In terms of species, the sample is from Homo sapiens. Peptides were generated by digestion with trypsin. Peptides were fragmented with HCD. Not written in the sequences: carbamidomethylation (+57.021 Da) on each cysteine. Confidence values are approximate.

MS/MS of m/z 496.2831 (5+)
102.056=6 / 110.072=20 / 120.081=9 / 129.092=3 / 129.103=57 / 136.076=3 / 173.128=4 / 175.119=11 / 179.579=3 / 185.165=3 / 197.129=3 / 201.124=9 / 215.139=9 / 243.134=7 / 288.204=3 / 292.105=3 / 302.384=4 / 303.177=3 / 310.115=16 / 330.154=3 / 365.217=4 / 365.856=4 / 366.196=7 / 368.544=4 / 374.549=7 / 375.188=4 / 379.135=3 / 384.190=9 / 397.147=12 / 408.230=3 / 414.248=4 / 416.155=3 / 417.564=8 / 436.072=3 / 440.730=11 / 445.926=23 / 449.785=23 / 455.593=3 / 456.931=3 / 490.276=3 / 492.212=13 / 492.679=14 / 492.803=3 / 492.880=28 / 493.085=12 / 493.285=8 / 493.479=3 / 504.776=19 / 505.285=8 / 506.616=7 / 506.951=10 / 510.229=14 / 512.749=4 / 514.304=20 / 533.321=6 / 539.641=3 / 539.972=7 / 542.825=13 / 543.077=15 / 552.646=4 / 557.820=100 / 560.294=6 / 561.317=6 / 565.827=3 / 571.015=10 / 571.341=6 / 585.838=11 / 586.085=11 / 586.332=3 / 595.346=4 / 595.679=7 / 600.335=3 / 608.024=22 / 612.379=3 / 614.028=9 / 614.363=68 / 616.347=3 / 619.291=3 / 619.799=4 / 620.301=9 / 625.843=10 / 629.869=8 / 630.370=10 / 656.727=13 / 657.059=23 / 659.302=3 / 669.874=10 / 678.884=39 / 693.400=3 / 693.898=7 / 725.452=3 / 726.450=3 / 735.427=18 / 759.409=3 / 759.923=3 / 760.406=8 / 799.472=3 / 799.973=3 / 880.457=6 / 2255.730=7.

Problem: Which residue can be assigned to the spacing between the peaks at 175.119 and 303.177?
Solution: The gap comes to 128.058. The residue that fits is glutamine (Q), residue mass 128.059.

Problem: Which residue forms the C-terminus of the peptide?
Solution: Residue: arginine (R).

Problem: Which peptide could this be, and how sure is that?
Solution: HGDSLKEIKIEISELNRVIQR (confidence 99%)

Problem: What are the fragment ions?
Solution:
| m/z | ion |
|---|---|
| 102.056 | imm(E) |
| 110.072 | imm(H) |
| 173.128 | internal SL-CO |
| 175.119 | y(1) |
| 201.124 | internal SL |
| 215.139 | internal EI-CO |
| 243.134 | internal EI |
| 292.105 | b(3)-H2O |
| 303.177 | y(2) |
| 310.115 | b(3) |
| 374.549 | b(10)+++ |
| 375.188 | b(7)-H2O++ |
| 379.135 | b(4)-H2O |
| 384.190 | b(7)++ |
| 397.147 | b(4) |
| 417.564 | b(11)+++ |
| 440.730 | b(8)++ |
| 449.785 | y(7)++ |
| 492.679 | precursor-H2O^5 |
| 492.880 | precursor-NH3^5 |
| 493.085 | precursor-NH3^5 iso1 |
| 493.285 | precursor-NH3^5 iso2 |
| 504.776 | b(9)++ |
| 510.229 | b(5) |
| 514.304 | y(8)++ |
| 533.321 | y(13)+++ |
| 557.820 | y(9)++ |
| 561.317 | b(10)++ |
| 571.015 | y(14)+++ |
| 614.028 | y(15)+++ |
| 614.363 | y(10)++ |
| 625.843 | b(11)++ |
| 656.727 | y(16)+++ |
| 657.059 | y(16)+++ iso1 |
| 669.874 | y(11)-H2O++ |
| 678.884 | y(11)++ |
| 735.427 | y(12)++ |
| 799.472 | y(13)++ |
| 799.973 | y(13)++ iso1 |
| 880.457 | b(8) |

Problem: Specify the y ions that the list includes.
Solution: y1, y2, y7, y8, y9, y10, y11, y12, y13, y14, y15 and y16.

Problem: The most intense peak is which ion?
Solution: Assignment for m/z 557.820: y(9)++, i.e. the last 9 residues (SELNRVIQR), charge 2+.